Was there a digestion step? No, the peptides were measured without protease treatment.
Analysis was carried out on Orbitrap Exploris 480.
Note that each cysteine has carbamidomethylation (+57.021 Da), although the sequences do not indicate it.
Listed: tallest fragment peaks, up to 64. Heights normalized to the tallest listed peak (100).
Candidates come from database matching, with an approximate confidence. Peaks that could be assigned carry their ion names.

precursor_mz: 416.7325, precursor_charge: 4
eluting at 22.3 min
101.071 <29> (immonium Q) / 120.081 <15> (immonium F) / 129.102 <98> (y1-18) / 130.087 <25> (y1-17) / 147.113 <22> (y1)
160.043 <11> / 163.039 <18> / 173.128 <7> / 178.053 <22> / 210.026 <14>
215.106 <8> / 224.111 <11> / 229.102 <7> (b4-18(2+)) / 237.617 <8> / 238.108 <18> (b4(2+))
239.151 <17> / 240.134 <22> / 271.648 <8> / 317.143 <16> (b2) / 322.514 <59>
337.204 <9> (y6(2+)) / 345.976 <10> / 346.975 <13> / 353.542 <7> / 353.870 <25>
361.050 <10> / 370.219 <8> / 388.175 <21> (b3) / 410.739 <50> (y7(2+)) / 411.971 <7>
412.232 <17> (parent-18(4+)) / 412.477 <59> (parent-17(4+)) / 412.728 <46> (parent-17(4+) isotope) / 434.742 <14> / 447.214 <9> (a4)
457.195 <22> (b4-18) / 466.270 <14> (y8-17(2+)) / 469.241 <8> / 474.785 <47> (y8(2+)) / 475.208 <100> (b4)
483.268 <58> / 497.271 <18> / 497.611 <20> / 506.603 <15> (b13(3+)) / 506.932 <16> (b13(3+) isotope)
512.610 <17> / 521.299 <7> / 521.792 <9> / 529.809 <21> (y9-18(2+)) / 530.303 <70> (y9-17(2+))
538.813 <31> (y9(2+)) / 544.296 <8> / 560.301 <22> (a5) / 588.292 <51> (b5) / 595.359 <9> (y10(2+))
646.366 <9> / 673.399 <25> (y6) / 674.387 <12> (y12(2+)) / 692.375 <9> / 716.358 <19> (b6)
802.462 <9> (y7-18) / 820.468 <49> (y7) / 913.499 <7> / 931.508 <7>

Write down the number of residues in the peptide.
Length: 14 residues.

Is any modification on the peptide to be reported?
No, none to report.

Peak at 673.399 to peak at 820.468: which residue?
The interval measures 147.069 and matches phenylalanine (F), residue mass 147.068.

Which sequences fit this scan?
RCASIQKFGERALK
P(correct): 0.99

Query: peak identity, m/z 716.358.
m/z 716.358 is assigned as b6, that is, the first 6 residues (RCASIQ), charge 1+.

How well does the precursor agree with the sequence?
The theoretical value, m/z 416.7320, yields a relative error of +1.3 ppm.

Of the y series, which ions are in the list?
y1, y6, y7, y8, y9, y10 and y12.